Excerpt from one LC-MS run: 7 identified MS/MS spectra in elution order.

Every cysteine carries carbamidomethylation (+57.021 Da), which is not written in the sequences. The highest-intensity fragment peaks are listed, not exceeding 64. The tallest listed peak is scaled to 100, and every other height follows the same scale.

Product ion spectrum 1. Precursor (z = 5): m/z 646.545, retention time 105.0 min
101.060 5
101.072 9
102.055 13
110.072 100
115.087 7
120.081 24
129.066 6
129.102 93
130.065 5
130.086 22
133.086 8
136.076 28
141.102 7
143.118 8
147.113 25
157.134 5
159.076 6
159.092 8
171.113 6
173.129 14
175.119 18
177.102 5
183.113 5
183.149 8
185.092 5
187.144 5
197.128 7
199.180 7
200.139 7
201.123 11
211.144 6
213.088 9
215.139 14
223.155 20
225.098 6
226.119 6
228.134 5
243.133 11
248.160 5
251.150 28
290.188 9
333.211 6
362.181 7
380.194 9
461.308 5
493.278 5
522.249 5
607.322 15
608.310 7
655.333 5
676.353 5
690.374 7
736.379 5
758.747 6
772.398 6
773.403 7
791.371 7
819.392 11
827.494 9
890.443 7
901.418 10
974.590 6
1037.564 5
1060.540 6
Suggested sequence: HLEINPDHSIIETLRQKAEADKNDKSVK
ID confidence: 90%
Modified residues: none; Theoretical neutral mass: 3227.6899 Da; Backbone bonds with an ion: 10 of 27; Species: Homo sapiens
Fragment matches: 110.07 immonium H; 129.10 y1-H2O+; 251.15 b2+; 147.11 y1+; 130.09 y1-NH3+; 223.16 a2+; 607.32 b5+; 102.06 immonium E; 819.39 b7+; 101.07 immonium Q; 380.19 b3+; 362.18 b3-H2O+; 690.37 y6+; 333.21 y3+; 522.25 b9++; 461.31 y4+; 493.28 b4+

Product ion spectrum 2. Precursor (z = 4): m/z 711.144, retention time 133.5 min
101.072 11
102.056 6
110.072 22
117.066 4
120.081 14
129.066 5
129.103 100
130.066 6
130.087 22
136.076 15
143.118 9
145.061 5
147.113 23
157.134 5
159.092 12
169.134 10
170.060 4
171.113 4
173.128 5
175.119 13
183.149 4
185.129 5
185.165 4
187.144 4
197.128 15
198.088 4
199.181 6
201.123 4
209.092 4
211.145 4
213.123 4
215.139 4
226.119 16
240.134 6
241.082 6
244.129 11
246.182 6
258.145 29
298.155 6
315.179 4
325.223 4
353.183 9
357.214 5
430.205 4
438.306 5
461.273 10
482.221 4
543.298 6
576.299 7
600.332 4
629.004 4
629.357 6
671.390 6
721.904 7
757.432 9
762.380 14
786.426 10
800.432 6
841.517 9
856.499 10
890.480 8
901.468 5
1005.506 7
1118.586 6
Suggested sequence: SGLLDKWKIDDKPVKIDKWDGSAVK
ID confidence: 99%
Modified residues: none; Theoretical neutral mass: 2840.5436 Da; Backbone bonds with an ion: 12 of 24; Species: Homo sapiens
Fragment matches: 129.10 y1-H2O+; 258.15 b3+; 147.11 y1+; 130.09 y1-NH3+; 762.38 y7+; 159.09 immonium W; 461.27 y5+; 890.48 y8+; 576.30 y6+; 721.90 y13++; 1005.51 y9+; 240.13 b3-H2O+; 1118.59 y10+; 246.18 y2+; 800.43 b7+; 543.30 internal-LDKW; 357.21 internal-LDK; 145.06 b2+; 438.31 internal-PVKI; 325.22 internal-KPV; 117.07 a2+

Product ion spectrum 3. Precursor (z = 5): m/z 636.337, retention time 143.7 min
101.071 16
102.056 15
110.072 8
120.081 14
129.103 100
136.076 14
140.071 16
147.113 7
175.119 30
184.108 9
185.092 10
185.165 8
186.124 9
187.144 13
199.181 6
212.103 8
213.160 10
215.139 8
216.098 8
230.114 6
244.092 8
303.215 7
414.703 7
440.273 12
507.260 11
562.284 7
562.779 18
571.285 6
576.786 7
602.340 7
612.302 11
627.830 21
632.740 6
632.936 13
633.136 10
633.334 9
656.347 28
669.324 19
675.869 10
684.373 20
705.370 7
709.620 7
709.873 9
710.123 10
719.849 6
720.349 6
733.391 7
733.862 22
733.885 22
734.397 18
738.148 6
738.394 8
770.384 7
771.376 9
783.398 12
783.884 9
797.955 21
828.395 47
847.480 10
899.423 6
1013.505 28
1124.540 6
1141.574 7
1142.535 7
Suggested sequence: QTLENERGELANEVKVLLQGKGDSEHKR
ID confidence: 90%
Modified residues: none; Theoretical neutral mass: 3176.6538 Da; Backbone bonds with an ion: 13 of 27; Species: Homo sapiens
Fragment matches: 828.40 y7+; 175.12 y1+; 1013.51 y9+; 656.35 y5+; 797.96 y14++; 627.83 y11++; 684.37 y12++; 669.32 b12-H2O++; 562.78 y10-NH3++; 101.07 a1+; 102.06 immonium E; 632.94 p-NH3^5; 187.14 internal-TL-CO; 440.27 y3+; 612.30 b11-H2O++; 507.26 y9++; 675.87 y12-NH3++; 847.48 y15++; 633.14 p-NH3^5 isotope; 213.16 internal-VL; 186.12 internal-GK; 771.38 y6+; 633.33 p-NH3^5 2nd isotope; 110.07 immonium H; 216.10 internal-EN-CO; 215.14 internal-TL; 212.10 b2-H2O+; 244.09 internal-EN; 185.17 internal-VL-CO; 303.22 y2+; 414.70 y7++; 576.79 b10-H2O++; 1141.57 y10+; 562.28 y10-H2O++; 230.11 b2+; 571.29 y10++; 1124.54 y10-NH3+; 632.74 p-H2O^5

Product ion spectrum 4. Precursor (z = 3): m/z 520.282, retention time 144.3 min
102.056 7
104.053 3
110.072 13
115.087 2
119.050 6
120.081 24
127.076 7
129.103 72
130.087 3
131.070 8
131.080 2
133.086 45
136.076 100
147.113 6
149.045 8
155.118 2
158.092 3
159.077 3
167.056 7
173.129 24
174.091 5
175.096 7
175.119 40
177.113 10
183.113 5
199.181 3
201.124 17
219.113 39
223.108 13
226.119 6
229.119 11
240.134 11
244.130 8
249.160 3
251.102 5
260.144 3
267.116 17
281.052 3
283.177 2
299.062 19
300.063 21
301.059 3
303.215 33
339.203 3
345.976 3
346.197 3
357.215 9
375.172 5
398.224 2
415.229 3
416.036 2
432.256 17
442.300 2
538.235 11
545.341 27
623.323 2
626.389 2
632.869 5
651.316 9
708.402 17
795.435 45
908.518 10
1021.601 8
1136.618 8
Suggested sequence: YMKDLISYLEKR
ID confidence: 99%
Modified residues: none; Theoretical neutral mass: 1557.8225 Da; Backbone bonds with an ion: 10 of 11; Species: Homo sapiens
Fragment matches: 136.08 immonium Y; 795.44 y6+; 175.12 y1+; 303.22 y2+; 545.34 y4+; 173.13 internal-IS-CO; 432.26 y3+; 708.40 y5+; 201.12 internal-IS; 267.12 a2+; 223.11 internal-SY-CO; 229.12 internal-DL; 538.24 b4+; 908.52 y7+; 357.22 internal-KDL; 651.32 b5+; 244.13 internal-KD; 1136.62 y9+; 1021.60 y8+; 102.06 immonium E; 251.10 internal-SY; 375.17 internal-MKD; 632.87 y10++; 183.11 internal-IS-H2O; 260.14 internal-MK; 104.05 immonium M; 158.09 y1-NH3+; 346.20 y5-NH3++; 415.23 y3-NH3+; 398.22 y6++; 623.32 a5+

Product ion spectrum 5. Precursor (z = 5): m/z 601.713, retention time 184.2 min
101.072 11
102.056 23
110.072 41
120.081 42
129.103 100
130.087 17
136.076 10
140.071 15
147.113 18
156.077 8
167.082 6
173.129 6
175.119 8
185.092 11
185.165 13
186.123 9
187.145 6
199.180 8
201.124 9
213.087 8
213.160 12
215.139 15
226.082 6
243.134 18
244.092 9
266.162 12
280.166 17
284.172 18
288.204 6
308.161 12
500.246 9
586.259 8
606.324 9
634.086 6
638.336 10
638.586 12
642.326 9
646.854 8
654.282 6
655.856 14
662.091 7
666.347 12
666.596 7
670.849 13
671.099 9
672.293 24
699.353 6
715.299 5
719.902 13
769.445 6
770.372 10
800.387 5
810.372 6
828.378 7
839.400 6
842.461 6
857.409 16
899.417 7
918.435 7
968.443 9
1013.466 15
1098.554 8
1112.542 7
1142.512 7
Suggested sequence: (-17.03)-QTLENERGELANEVKVLLQGKGDSEHK
ID confidence: 90%
Modified residues: cyclisation to pyroglutamate on the N-terminus; Theoretical neutral mass: 3003.5261 Da; Backbone bonds with an ion: 12 of 26; Species: Homo sapiens
Fragment matches: 129.10 y1-H2O+; 110.07 immonium H; 672.29 y6+; 102.06 immonium E; 147.11 y1+; 284.17 y2+; 130.09 y1-NH3+; 857.41 y8+; 655.86 y12++; 719.90 y13++; 266.16 y2-H2O+; 308.16 b3-H2O+; 101.07 immonium Q; 185.09 a2+; 500.25 y4+; 606.32 y11++; 968.44 y9-NH3+; 213.09 b2+; 646.85 y12-H2O++; 1098.55 y10+; 654.28 y6-H2O+; 839.40 y8-H2O+; 769.45 y14++; 800.39 y7+

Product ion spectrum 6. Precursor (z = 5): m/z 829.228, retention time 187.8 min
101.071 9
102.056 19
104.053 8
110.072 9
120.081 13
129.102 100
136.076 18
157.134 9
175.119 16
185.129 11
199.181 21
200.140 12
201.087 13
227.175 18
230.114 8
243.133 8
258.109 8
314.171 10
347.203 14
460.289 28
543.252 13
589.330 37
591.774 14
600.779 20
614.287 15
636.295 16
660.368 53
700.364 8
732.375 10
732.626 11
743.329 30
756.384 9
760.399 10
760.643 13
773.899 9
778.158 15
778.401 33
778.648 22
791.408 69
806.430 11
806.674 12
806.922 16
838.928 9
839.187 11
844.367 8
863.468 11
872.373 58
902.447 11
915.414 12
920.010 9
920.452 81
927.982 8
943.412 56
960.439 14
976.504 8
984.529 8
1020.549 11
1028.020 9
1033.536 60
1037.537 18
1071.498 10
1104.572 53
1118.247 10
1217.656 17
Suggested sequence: ERQEAEEAKEALLQASRDQKKTQEQLALEMAELTAR
ID confidence: 99%
Modified residues: none; Theoretical neutral mass: 4141.1073 Da; Backbone bonds with an ion: 18 of 35; Species: Homo sapiens
Fragment matches: 920.45 y8+; 791.41 y7+; 1033.54 y9+; 872.37 b7+; 943.41 b8+; 660.37 y6+; 1104.57 y10+; 589.33 y5+; 743.33 b6+; 460.29 y4+; 199.18 internal-LL-CO; 600.78 b10++; 102.06 a1+; 227.18 internal-LL; 1217.66 y11+; 636.30 b11++; 175.12 y1+; 614.29 b5+; 591.77 b10-H2O++; 347.20 y3+; 543.25 b4+; 201.09 internal-EA; 200.14 internal-AK; 915.41 a8+; 185.13 internal-AL; 902.45 y8-H2O+; 314.17 internal-EAL; 1071.50 b9+; 157.13 internal-AL-CO; 101.07 immonium Q; 104.05 immonium M; 230.11 internal-TQ; 258.11 internal-QE; 243.13 internal-LE

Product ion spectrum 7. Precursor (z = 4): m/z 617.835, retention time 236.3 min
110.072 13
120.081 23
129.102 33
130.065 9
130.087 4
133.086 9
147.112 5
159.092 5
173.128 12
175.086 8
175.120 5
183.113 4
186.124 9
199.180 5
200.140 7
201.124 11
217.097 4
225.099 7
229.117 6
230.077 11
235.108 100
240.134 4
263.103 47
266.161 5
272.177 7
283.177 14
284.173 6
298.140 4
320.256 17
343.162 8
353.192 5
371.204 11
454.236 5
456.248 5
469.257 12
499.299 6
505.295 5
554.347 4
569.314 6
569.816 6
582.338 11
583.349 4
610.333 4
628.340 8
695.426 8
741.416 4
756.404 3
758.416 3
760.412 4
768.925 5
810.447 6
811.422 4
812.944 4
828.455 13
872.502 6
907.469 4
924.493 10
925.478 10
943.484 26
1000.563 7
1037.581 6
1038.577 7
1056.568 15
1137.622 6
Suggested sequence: DFIPGKWIIDNIIDSIEKSHK
ID confidence: 99%
Modified residues: none; Theoretical neutral mass: 2467.3111 Da; Backbone bonds with an ion: 12 of 20; Species: Homo sapiens
Fragment matches: 235.11 a2+; 263.10 b2+; 129.10 y1-H2O+; 943.48 y8+; 120.08 immonium F; 1056.57 y9+; 283.18 internal-PGK; 828.46 y7+; 110.07 immonium H; 469.26 internal-PGKW; 173.13 internal-SI-CO; 230.08 internal-DN; 371.20 y3+; 582.34 internal-PGKWI; 201.12 internal-SI; 925.48 y8-H2O+; 186.12 internal-GK; 628.34 y5+; 343.16 internal-IDN; 695.43 internal-PGKWII; 225.10 internal-SH; 499.30 y4+; 810.45 y7-H2O+; 284.17 y2+; 229.12 internal-ID; 266.16 y2-H2O+; 159.09 immonium W; 147.11 y1+; 353.19 y3-H2O+; 456.25 internal-IIDN; 610.33 y5-H2O+; 130.09 y1-NH3+; 183.11 internal-SI-H2O; 741.42 y6+; 811.42 y7-NH3+; 812.94 y14++; 756.40 y13++

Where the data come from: Sample source (organism): Homo sapiens. Conditions of this sample: material: peripheral blood mononuclear cells; treatment: inflammatory stimulation; extract: cytoplasmic protein fraction; method: Q Exactive, shotgun LC-MS/MS. Proteins were subjected to digestion with trypsin. Which fragmentation method? HCD.